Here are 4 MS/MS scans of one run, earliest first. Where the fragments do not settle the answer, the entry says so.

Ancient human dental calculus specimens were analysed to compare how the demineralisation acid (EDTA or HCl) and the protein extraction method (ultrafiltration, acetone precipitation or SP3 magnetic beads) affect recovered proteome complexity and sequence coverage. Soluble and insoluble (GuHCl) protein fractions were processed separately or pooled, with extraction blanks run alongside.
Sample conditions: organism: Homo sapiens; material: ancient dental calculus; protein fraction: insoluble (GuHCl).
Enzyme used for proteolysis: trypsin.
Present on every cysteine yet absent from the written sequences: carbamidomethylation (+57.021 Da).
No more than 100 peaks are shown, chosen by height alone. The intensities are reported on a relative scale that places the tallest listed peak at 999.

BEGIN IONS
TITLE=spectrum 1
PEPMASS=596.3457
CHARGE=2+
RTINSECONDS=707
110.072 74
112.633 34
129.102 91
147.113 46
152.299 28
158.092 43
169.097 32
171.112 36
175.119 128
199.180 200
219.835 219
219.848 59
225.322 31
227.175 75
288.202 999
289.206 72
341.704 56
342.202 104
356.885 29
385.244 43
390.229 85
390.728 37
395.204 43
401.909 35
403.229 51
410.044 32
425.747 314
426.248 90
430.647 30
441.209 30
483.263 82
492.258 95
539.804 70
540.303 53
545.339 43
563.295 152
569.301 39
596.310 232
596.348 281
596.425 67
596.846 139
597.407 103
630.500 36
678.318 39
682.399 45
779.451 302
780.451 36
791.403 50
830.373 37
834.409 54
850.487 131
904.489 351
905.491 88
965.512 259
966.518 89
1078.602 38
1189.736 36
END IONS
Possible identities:
* ILDAPHK[+14.0157]DLR | 0.90
Peak labels: 110.072 [imm H] | 158.092 [y1-NH3] | 169.097 [internal-AP] | 175.119 [y1] | 199.180 [a2] | 227.175 [b2] | 288.202 [y2] | 289.206 [y2 isotope] | 341.704 [y5++] | 342.202 [b3] | 390.229 [y6++] | 390.728 [y6++ isotope] | 395.204 [internal-HK[+14.0157]D] | 403.229 [y3] | 425.747 [y7++] | 426.248 [y7++ isotope] | 483.263 [y8++] | 492.258 [internal-PHK[+14.0157]D] | 539.804 [y9++] | 540.303 [y9++ isotope] | 545.339 [y4] | 596.348 [p++] | 596.846 [p++ isotope] | 682.399 [y5] | 779.451 [y6] | 780.451 [y6 isotope] | 850.487 [y7] | 904.489 [b8] | 905.491 [b8 isotope] | 965.512 [y8] | 966.518 [y8 isotope] | 1078.602 [y9]

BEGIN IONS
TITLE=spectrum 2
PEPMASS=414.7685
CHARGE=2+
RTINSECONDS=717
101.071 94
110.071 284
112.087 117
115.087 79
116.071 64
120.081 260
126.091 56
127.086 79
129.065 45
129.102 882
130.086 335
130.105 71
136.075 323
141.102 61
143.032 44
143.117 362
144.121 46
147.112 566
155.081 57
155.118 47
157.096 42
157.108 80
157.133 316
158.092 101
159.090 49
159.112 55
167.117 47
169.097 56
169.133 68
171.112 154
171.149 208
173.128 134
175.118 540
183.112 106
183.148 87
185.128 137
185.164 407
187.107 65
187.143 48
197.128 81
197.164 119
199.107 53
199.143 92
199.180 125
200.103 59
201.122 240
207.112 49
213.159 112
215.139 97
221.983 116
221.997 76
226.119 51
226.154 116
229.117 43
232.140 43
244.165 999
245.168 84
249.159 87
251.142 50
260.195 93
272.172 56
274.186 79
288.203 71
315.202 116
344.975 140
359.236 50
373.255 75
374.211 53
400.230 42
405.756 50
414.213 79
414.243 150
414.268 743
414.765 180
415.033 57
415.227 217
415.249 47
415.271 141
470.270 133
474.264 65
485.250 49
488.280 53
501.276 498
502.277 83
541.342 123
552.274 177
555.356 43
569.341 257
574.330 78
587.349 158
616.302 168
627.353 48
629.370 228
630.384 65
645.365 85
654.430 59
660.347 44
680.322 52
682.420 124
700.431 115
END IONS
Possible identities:
* KLDVVVR | 0.75
Peak labels: 112.087 [imm R-NH3] | 157.108 [y1-H2O] | 158.092 [y1-NH3] | 175.118 [y1] | 274.186 [y2] | 373.255 [y3] | 414.765 [p++] | 569.341 [y5-H2O] | 587.349 [y5] | 682.420 [y6-H2O] | 700.431 [y6]

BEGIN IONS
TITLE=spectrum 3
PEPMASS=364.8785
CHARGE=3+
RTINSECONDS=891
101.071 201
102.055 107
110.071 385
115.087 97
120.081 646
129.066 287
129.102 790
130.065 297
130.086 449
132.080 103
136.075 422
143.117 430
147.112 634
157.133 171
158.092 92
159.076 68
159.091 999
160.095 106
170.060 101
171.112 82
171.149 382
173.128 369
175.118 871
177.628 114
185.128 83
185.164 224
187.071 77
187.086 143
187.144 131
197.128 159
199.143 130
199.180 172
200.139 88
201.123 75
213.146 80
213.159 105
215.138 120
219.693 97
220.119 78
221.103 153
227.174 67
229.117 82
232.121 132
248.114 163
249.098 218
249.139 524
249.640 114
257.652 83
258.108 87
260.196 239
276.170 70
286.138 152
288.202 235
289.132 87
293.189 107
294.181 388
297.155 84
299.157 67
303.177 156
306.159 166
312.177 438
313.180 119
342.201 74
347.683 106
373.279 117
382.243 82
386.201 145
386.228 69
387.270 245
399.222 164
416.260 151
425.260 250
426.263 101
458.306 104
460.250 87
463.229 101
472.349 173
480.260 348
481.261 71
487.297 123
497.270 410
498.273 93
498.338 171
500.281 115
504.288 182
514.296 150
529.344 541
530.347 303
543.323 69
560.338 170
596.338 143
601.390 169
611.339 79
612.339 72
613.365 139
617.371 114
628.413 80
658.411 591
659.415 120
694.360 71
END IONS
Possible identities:
* K[+14.0157]KGADVWFK | 0.85
Peak labels: 120.081 [imm F] | 129.102 [y1-H2O] | 130.086 [y1-NH3] | 147.112 [y1] | 159.091 [imm W] | 160.095 [imm W isotope] | 200.139 [b4++] | 232.121 [y3-NH3++] | 249.139 [b5-NH3++] | 249.640 [b5-NH3++ isotope] | 257.652 [b5++] | 276.170 [y2-H2O] | 286.138 [internal-ADV] | 294.181 [y2] | 347.683 [y5++] | 382.243 [b4-NH3] | 463.229 [y3-NH3] | 480.260 [y3] | 481.261 [y3 isotope] | 497.270 [b5-NH3] | 498.273 [b5-NH3 isotope] | 514.296 [b5] | 596.338 [b6-NH3] | 613.365 [b6] | 694.360 [y5]

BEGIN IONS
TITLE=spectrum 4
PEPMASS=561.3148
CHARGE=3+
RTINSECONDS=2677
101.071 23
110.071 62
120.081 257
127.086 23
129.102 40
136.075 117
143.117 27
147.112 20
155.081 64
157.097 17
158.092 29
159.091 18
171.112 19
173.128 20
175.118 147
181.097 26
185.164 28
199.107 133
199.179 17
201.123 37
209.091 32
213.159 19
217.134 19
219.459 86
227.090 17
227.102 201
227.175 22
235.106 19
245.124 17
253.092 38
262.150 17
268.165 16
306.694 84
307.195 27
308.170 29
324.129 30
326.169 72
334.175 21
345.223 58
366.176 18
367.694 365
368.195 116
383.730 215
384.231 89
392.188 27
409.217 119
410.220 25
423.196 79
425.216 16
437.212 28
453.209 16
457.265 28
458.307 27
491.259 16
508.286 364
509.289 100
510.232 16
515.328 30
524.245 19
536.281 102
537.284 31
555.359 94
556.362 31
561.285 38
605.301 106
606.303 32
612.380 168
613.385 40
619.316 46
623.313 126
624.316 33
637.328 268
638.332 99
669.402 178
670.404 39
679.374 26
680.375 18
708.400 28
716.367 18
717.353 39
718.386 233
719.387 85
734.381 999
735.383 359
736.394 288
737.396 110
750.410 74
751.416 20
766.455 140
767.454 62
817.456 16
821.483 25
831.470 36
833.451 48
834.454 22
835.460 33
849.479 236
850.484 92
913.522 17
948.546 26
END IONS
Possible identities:
* HRVGIVVGEPLDFSR as its M+1 isotope | 0.85
Peak labels: 110.071 [imm H] | 120.081 [imm F] | 158.092 [y1-NH3] | 175.118 [y1] | 245.124 [y2-NH3] | 262.150 [y2] | 326.169 [internal-PLD] | 367.694 [y6++] | 368.195 [y6++ isotope] | 392.188 [y3-NH3] | 409.217 [y3] | 410.220 [y3 isotope] | 524.245 [y4] | 619.316 [y5-H2O] | 637.328 [y5] | 638.332 [y5 isotope] | 716.367 [y6-H2O] | 717.353 [y6-NH3] | 734.381 [y6] | 735.383 [y6 isotope]